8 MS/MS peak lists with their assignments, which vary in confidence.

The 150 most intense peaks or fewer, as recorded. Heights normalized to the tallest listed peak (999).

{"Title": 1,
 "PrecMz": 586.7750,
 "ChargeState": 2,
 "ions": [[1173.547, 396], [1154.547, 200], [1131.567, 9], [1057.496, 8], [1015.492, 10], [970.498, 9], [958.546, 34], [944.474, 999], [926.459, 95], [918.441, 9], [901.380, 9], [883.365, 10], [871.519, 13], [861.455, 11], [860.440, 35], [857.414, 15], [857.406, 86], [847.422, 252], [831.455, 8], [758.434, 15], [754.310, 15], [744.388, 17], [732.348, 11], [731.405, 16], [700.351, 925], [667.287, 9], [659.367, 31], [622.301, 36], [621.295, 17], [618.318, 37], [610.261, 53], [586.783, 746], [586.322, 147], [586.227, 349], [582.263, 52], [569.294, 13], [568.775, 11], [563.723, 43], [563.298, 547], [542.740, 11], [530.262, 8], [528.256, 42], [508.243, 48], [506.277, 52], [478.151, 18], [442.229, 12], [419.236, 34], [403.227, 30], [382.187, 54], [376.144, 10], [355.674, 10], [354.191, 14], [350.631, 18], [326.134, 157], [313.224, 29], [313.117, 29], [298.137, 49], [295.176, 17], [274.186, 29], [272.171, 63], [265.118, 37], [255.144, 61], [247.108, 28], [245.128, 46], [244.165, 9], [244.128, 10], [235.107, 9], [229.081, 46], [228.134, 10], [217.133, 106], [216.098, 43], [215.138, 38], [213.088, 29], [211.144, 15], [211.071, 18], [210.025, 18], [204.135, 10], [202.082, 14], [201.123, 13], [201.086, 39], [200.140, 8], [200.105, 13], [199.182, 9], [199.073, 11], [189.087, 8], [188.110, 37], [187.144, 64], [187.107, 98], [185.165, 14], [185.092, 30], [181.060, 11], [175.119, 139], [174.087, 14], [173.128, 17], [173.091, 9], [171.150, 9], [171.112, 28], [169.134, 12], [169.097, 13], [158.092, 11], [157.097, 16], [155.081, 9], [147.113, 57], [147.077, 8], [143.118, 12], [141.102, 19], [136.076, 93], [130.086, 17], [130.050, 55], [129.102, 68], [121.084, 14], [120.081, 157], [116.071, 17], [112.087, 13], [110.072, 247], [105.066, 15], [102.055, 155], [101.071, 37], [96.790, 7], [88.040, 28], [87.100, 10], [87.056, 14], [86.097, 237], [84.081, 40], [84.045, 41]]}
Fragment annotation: y1 +R at 175.119, y2 +P at 272.171, y3 +F at 419.236, y4 +S at 506.277, y5 +G at 563.298, y6 +H at 700.351, y7 +F at 847.422, y8 +P at 944.474, b2 +(fo)-AE at 229.081, b3 +P at 326.134, b5 +FH at 610.261, b6 +G at 667.287, b7 +S at 754.310, b8 +F at 901.380, y1-NH3 at 158.092, y2-NH3 at 255.144, y8-H2O at 926.459, y9-H2O^2 at 528.256, b2-H2O at 211.071, b8-H2O at 883.365, a2 at 201.086, a3 at 298.137, a5 at 582.263, internal-PF-CO at 217.133, internal-SF at 235.107, internal-PF at 245.128, internal-PFH at 382.187, Imm-E-H2O at 84.045, Imm-E at 102.055, Imm-H at 110.072, Imm-R-NH3 at 112.087, Imm-F at 120.081, Imm-F iso1 at 121.084
Ranked matches:
1. (fo)-AEPFHGSFPR (strong, 85%)
Theoretical neutral mass: 1171.5411 Da; Order taken from the database: A1-E2

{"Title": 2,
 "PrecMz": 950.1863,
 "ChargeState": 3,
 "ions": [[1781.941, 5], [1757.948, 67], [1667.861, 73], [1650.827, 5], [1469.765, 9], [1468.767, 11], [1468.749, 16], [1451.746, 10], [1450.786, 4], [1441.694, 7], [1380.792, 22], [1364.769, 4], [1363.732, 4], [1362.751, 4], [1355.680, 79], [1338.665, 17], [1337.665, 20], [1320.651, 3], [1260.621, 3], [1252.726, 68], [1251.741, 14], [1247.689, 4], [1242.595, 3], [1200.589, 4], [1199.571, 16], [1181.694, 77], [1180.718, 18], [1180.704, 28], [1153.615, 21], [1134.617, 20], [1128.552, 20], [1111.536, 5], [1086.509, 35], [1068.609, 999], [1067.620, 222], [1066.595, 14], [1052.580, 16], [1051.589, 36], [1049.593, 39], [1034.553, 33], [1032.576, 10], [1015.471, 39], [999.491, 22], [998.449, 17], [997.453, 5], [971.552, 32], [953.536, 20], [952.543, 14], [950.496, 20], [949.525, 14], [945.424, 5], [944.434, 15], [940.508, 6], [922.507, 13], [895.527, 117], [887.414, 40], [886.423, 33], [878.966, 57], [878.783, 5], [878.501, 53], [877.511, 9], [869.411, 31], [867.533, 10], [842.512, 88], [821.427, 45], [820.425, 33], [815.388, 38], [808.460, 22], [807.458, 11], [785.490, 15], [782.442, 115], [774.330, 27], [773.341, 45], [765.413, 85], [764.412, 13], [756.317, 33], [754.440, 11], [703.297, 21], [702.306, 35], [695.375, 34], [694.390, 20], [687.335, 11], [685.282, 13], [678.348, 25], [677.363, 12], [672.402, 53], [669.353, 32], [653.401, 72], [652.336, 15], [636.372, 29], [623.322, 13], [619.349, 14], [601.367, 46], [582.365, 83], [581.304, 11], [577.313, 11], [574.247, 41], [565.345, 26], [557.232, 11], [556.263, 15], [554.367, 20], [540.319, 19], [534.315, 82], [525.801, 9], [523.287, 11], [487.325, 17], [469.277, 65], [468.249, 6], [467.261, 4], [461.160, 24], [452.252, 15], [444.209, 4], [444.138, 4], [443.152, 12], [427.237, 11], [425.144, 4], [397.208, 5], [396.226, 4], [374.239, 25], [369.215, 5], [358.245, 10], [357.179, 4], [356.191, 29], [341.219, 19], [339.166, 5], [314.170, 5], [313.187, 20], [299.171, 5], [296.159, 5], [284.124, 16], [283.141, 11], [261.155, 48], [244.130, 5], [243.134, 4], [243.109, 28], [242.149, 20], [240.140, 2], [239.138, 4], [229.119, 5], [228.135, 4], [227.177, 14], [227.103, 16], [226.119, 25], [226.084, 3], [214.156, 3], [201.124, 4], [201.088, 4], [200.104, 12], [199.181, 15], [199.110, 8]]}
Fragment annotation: y2 +NK at 261.155, y3 +L at 374.239, y4 +L at 487.325, y5 +N at 601.367, y6 +A at 672.402, y7 +L at 785.490, y8 +G at 842.512, y9 +Q(deam) at 971.552, y10 +P at 1068.609, y11 +L at 1181.694, y12 +A at 1252.726, y13 +Q at 1380.792, b2 +LL at 227.177, b3 +N at 341.219, b4 +Q at 469.277, b5 +L at 582.365, b6 +A at 653.401, b7 +E at 782.442, b8 +I at 895.527, b9 +G at 952.543, b10 +N at 1066.595, b11 +S at 1153.615, b13 +SD at 1355.680, b14 +L at 1468.767, b16 +QA at 1667.861, y2-NH3 at 244.130, y10-NH3 at 1051.589, b4-NH3 at 452.252, b6-NH3 at 636.372, b7-NH3 at 765.413, b8-H2O at 877.511, b8-NH3 at 878.501, b13-H2O at 1337.665, b14-NH3 at 1451.746, b16-NH3 at 1650.827, a2 at 199.181, a5 at 554.367, a8 at 867.533, internal-PQ(deam)-CO at 199.110, internal-QA at 200.104, internal-AE at 201.088, internal-DL-CO at 201.124, internal-QL-CO at 214.156, internal-PQ(deam) at 227.103, internal-LN at 228.135, internal-DL at 229.119, internal-QL at 242.149, internal-NQ at 243.109, internal-EI at 243.134, internal-PQ(deam)G at 284.124, internal-LAE-H2O at 296.159, internal-LAN at 299.171, internal-QLA at 313.187, internal-LAE at 314.170, internal-LNQ at 356.191, internal-DLQ at 357.179, internal-LPQ(deam)G at 397.208, internal-SDLQ at 444.209, internal-PQ(deam)GLA at 468.249, b13-H2O iso1 at 1338.665, b14 iso1 at 1469.765
Ranked matches:
1. LLNQLAEIGNSSDLQALPQ(deam)GLANLLNK (very strong, 98%)
Theoretical neutral mass: 2847.5342 Da; Order taken from the database: S12-D13, N26-K27

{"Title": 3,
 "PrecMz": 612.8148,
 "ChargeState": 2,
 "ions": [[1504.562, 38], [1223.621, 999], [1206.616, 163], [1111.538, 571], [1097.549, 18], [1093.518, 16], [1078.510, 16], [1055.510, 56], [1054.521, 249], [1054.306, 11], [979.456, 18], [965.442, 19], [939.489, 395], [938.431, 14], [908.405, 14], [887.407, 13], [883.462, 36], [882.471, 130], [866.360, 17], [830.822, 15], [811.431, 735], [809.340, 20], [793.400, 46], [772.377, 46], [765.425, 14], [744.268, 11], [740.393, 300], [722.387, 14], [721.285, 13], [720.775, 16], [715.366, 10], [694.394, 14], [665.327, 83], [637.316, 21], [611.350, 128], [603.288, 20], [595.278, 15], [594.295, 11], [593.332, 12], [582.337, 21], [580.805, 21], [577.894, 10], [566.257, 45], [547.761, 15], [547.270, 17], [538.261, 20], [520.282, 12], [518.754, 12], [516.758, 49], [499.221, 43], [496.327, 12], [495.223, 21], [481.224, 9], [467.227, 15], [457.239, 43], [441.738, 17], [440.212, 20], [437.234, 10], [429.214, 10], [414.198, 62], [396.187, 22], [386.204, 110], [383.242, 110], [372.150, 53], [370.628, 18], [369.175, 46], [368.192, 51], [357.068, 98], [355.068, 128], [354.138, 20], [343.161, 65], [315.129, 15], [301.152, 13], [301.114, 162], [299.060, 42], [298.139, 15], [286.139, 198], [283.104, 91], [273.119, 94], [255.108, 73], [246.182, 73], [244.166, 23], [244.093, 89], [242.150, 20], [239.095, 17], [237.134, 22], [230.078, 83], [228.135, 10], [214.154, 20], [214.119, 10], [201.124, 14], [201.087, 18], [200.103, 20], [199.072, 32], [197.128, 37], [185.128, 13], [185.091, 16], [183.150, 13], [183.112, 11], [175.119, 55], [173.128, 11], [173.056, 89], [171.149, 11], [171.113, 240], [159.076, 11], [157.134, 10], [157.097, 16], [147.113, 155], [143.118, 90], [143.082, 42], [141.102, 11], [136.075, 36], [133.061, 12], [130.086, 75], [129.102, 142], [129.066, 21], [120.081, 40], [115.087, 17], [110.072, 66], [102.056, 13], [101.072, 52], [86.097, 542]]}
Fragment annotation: y1 +K at 147.113, y2 +V at 246.182, y3 +H at 383.242, y4 +L at 496.327, y6 +ES(fo) at 740.393, y7 +A at 811.431, y8 +A at 882.471, y8^2 at 441.738, y9 +G at 939.489, y10 +D at 1054.521, y11 +G at 1111.538, b2 +LG at 171.113, b3 +D at 286.139, b4 +G at 343.161, b5 +A at 414.198, b10 at 979.456, b11 +V at 1078.510, y1-H2O at 129.102, y1-NH3 at 130.086, y6-H2O at 722.387, y10-H2O^2 at 518.754, y11-H2O at 1093.518, y11-H2O^2 at 547.270, y11-NH3^2 at 547.761, b5-H2O at 396.187, b6-H2O at 467.227, b10-H2O^2 at 481.224, a2 at 143.118, a5 at 386.204, internal-GA-CO at 101.072, internal-AA-CO at 115.087, internal-GA at 129.066, internal-AA at 143.082, internal-GD at 173.056, internal-GAA at 200.103, internal-AE at 201.087, internal-GDG at 230.078, internal-HV at 237.134, internal-DGA at 244.093, internal-GDGA at 301.114, internal-DGAA at 315.129, internal-ES(fo)LH at 495.223, Imm-L/I at 86.097, Imm-E at 102.056, Imm-H at 110.072
Ranked matches:
1. LGDGAAES(fo)LHVK (strong, 85%)
Theoretical neutral mass: 1223.6146 Da; Order taken from the database: E7-S8

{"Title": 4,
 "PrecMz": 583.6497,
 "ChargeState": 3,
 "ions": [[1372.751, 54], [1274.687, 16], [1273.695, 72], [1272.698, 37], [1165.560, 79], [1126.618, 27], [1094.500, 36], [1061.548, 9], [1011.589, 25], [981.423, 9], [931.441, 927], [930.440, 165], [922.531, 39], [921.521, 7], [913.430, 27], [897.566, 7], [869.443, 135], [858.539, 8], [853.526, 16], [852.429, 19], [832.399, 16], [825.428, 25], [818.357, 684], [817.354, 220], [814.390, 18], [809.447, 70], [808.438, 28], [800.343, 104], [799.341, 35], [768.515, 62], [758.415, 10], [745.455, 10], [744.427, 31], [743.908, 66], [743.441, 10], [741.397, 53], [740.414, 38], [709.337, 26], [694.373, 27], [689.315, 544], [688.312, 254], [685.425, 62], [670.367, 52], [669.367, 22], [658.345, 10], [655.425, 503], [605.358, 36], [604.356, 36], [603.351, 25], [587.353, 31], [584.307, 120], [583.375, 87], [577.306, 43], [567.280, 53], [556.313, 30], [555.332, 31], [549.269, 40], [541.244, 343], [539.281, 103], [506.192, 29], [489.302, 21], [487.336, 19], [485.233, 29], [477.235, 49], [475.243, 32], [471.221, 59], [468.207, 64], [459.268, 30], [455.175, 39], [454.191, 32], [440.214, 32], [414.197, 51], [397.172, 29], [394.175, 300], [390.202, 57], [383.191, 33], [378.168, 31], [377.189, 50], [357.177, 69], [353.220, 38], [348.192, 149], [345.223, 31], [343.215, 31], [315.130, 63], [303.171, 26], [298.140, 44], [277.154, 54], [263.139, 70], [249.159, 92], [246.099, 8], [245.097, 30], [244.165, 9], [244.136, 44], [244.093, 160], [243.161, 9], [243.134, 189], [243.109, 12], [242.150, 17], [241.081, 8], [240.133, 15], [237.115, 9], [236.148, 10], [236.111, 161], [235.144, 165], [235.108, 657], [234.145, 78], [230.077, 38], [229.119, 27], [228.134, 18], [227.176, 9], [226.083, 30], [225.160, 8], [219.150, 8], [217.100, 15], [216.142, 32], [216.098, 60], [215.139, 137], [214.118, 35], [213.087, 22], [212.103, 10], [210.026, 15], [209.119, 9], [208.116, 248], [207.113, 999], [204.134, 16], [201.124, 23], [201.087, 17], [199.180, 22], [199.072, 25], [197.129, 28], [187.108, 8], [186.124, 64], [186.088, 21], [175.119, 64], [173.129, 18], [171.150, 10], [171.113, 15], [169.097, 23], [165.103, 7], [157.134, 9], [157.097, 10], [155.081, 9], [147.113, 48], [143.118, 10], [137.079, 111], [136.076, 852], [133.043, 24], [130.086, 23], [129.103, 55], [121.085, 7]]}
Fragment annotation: y1 +R at 175.119, y4 +ALK at 487.336, y6 +PA at 655.425, y7 +L at 768.515, y9 +N(deam)Q at 1011.589, y10 +D at 1126.618, y11 +F at 1273.695, y12 +V at 1372.751, y13^2 +N at 743.908, y14^2 +Y at 825.428, b2 +VY at 263.139, b3 +N at 377.189, b8 at 981.423, b9 +L at 1094.500, a2 at 235.144, Imm-Y at 136.076, Imm-Y iso1 at 137.079, a2 iso1 at 236.148
Ranked matches:
1. VYNVFDN(deam)QLPAALKR (weak, 55%)
2. VYNVFDNQ(deam)LPAALKR (very weak, 30%)
3. VYN(deam)VFDNQLPAALKR (very weak, 5%)

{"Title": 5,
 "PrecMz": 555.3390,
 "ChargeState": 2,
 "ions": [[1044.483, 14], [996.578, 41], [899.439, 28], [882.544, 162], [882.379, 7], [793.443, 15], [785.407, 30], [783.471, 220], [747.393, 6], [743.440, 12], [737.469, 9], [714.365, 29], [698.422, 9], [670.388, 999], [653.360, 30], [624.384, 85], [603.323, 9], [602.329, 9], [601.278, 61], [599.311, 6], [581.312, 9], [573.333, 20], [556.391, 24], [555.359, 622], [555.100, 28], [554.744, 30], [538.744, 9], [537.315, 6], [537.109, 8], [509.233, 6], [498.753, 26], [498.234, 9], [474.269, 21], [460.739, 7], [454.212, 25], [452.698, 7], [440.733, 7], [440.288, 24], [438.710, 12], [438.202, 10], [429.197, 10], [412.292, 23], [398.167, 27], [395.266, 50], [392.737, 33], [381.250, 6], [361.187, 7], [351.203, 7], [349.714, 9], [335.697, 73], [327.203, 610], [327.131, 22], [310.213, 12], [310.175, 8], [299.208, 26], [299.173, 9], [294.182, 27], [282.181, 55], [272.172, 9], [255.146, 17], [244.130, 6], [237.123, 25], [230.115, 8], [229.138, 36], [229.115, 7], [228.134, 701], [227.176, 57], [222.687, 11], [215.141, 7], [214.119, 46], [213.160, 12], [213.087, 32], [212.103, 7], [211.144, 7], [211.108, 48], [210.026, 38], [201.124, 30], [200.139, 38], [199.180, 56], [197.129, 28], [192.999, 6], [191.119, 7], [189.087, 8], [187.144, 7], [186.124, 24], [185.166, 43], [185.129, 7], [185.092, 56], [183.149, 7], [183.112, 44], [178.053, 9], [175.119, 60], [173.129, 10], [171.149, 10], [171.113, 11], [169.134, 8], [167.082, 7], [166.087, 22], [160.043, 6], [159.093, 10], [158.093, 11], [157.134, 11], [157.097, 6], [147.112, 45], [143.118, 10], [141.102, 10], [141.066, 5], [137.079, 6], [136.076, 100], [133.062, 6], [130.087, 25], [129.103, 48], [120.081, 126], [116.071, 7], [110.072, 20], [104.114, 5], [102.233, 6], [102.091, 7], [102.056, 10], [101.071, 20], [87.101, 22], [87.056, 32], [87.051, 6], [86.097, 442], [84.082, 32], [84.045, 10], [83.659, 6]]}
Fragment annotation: y1 +R at 175.119, y3 +AS(fo) at 361.187, y4 +L at 474.269, y5 +V at 573.333, y6 +P at 670.388, y6^2 at 335.697, y7 +I at 783.471, y8 +V at 882.544, y9 +N at 996.578, b2 +IN at 228.134, b3 +V at 327.203, b4 +I at 440.288, y1-NH3 at 158.093, y6-NH3 at 653.360, b2-NH3 at 211.108, b3-NH3 at 310.175, a2 at 200.139, a3 at 299.208, a4 at 412.292, internal-LA-CO at 157.134, internal-PV-CO at 169.134, internal-IP-CO at 183.149, internal-LA at 185.129, internal-VI-CO at 185.166, internal-NV-CO at 186.124, internal-PV at 197.129, internal-IP at 211.144, internal-VI at 213.160, internal-NV at 214.119, internal-VIP at 310.213, internal-PVLA at 381.250, Imm-L/I at 86.097, Imm-N at 87.056, Imm-L/I iso1 at 87.101, b2 iso1 at 229.138
Ranked matches:
1. INVIPVLAS(fo)R (weak, 55%)
2. LNVIPVLAS(fo)R (very weak, 30%)

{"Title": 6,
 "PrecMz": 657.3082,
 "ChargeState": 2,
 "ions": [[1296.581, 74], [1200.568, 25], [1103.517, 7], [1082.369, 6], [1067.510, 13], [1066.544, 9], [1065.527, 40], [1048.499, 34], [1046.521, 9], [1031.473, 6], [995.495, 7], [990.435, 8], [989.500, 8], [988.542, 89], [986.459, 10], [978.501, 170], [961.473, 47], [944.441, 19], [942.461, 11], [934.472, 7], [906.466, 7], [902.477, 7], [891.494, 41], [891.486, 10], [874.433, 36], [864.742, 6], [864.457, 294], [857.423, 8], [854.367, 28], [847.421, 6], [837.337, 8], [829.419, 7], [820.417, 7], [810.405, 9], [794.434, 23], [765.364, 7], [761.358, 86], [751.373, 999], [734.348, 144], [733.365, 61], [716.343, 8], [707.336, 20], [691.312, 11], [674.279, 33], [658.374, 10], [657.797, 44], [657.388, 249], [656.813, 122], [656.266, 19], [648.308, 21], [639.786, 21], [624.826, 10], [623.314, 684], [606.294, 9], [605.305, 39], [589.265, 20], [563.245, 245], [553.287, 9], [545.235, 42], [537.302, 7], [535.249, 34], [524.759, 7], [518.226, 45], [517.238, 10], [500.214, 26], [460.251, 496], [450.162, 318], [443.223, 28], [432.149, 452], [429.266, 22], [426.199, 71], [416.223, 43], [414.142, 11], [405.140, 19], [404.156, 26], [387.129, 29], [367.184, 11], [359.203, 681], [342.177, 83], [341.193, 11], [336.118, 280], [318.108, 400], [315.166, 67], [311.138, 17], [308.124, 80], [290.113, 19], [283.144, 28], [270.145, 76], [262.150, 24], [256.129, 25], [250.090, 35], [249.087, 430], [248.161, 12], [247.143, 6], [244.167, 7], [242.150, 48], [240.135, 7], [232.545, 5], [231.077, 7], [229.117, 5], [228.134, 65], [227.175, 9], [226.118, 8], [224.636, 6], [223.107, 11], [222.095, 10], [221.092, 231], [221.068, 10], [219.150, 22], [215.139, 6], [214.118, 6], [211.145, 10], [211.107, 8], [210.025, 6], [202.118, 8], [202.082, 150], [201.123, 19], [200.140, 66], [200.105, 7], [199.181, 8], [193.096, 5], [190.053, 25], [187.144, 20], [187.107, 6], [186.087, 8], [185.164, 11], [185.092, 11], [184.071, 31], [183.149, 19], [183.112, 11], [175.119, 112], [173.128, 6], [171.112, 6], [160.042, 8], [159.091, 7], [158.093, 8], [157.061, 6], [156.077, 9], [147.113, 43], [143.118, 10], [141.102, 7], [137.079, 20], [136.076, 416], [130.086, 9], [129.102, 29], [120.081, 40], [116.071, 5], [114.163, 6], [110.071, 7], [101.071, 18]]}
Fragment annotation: y1 +R at 175.119, y2 +S at 262.150, y3 +P at 359.203, y4 +T at 460.251, y5 +Y at 623.314, y6 +Q at 751.373, y7 +I at 864.457, y8 +N at 978.501, y9 +S at 1065.527, b2 +(fo)-GY at 249.087, b3 +S at 336.118, b4 +N at 450.162, b5 +I at 563.245, b7 +QY at 854.367, y1-NH3 at 158.093, y3-H2O at 341.193, y3-NH3 at 342.177, y4-NH3 at 443.223, y5-H2O at 605.305, y6-H2O at 733.365, y6-NH3 at 734.348, y6-H2O^2 at 367.184, y8-NH3 at 961.473, y9-NH3 at 1048.499, y9-NH3^2 at 524.759, b2-H2O at 231.077, b3-H2O at 318.108, b4-H2O at 432.149, b5-H2O at 545.235, b6-NH3 at 674.279, b7-NH3 at 837.337, a2 at 221.092, a3 at 308.124, a5 at 535.249, precursor-H2O^2 at 648.308, internal-SN-H2O at 184.071, internal-PS at 185.092, internal-NI-CO at 200.140, internal-SN at 202.082, internal-NI at 228.134, internal-IQ at 242.150, internal-SNI at 315.166, Imm-Q at 101.071, Imm-Y at 136.076, Imm-Y iso1 at 137.079, a2 iso1 at 222.095, b2 iso1 at 250.090
Ranked matches:
1. (fo)-GYSNIQYTPSR (strong, 90%)
Theoretical neutral mass: 1312.6048 Da; Order taken from the database: G1-Y2

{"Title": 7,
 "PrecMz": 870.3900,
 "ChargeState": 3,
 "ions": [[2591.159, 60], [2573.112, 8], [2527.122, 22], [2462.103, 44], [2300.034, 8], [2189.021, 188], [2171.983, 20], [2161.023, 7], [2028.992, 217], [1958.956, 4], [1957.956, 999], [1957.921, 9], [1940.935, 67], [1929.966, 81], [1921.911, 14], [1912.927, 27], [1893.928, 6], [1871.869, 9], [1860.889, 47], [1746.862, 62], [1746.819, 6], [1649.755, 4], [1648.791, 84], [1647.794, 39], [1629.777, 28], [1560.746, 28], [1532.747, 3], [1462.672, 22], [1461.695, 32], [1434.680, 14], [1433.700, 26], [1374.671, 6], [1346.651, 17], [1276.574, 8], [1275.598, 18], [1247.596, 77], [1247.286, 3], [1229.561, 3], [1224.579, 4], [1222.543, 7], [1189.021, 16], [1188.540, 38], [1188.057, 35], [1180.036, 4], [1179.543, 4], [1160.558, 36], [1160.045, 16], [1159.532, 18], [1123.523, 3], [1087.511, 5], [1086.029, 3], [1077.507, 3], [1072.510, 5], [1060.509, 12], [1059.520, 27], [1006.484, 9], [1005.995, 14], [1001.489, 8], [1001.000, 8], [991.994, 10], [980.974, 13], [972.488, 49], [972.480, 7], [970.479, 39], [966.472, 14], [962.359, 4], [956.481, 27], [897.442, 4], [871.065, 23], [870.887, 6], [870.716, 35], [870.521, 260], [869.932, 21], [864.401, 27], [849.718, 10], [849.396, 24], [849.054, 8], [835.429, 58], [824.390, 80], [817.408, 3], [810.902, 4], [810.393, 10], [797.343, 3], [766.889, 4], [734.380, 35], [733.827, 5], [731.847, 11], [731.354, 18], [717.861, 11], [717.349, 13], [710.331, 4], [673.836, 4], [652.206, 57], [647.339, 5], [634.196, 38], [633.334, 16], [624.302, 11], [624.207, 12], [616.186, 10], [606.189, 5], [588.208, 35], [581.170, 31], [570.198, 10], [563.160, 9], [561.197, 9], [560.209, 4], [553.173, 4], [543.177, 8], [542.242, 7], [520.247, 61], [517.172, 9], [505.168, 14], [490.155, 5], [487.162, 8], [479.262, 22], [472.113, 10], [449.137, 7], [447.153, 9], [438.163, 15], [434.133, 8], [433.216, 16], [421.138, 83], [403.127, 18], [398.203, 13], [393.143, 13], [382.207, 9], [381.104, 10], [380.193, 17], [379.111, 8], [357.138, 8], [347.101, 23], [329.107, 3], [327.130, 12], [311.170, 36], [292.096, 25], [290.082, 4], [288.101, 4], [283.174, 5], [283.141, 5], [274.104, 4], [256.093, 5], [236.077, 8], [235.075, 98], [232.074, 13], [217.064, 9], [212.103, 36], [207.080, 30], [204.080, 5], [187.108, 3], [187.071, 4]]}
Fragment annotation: -
Ranked matches: unknown

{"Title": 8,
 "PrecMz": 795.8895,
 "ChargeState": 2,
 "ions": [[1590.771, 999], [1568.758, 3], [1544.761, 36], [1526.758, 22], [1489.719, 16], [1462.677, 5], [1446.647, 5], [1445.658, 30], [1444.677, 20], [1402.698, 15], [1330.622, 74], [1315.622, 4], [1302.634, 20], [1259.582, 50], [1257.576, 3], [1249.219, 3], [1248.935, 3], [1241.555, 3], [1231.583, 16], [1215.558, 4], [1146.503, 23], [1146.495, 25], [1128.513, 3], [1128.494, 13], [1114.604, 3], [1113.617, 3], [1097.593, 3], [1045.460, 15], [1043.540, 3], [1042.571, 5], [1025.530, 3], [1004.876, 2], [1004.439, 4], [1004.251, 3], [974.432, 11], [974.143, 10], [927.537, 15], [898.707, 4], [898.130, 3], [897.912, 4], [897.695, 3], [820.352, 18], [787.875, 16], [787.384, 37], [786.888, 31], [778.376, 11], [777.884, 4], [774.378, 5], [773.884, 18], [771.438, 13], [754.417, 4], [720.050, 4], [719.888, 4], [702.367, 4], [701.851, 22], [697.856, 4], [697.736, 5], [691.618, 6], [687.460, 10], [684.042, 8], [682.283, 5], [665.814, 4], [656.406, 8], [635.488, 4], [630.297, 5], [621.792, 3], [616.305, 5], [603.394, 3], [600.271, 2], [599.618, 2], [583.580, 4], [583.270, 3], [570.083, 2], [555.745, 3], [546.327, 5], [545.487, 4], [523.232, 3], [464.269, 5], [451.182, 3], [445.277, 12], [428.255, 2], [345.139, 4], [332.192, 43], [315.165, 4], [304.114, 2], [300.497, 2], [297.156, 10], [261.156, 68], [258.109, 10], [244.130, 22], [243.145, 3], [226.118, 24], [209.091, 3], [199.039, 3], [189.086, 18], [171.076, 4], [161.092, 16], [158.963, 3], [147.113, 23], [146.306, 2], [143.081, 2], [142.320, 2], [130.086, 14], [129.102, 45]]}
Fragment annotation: y1 +K at 147.113, y2 +N at 261.156, y3 +A at 332.192, y4 +L at 445.277, y5 +T at 546.327, y7 +PQ at 771.438, y8 +R at 927.537, y8^2 at 464.269, y9 +D at 1042.571, y10 +A at 1113.617, y13 +SSS(fo) at 1402.698, y13^2 at 701.851, y14 +S at 1489.719, b2 +TS at 189.086, b8 at 820.352, b10 +PQ at 1045.460, b10^2 at 523.232, b11 +T at 1146.503, b12 +L at 1259.582, b12^2 at 630.297, b13 +A at 1330.622, b13^2 at 665.814, b14 +N at 1444.677, y1-H2O at 129.102, y1-NH3 at 130.086, y2-H2O at 243.145, y2-NH3 at 244.130, y3-NH3 at 315.165, y4-NH3 at 428.255, y7-NH3 at 754.417, y9-NH3 at 1025.530, b2-H2O at 171.076, b3-H2O at 258.109, b4-H2O at 345.139, b11-H2O at 1128.494, b12-H2O at 1241.555, b12-NH3^2 at 621.792, a2 at 161.092, a13 at 1302.634, precursor-H2O^2 at 786.888, precursor-NH3^2 at 787.384, precursor at 1590.771
Ranked matches:
1. TSSSS(fo)ADRPQTLANK (weak, 45%)
2. TSSS(fo)SADRPQTLANK (weak, 40%)

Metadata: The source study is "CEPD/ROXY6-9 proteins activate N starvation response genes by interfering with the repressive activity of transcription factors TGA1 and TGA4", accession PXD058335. Sample origin: Arabidopsis thaliana. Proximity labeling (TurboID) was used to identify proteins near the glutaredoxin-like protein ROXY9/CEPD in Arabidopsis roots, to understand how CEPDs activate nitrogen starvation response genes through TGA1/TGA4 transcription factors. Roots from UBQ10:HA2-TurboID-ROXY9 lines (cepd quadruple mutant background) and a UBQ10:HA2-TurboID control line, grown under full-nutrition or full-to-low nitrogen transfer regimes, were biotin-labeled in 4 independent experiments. Cleaved with trypsin. These spectra were measured on Q Exactive HF. Fragment m/z values are singly charged equivalents where a charge could be assigned, and as recorded otherwise.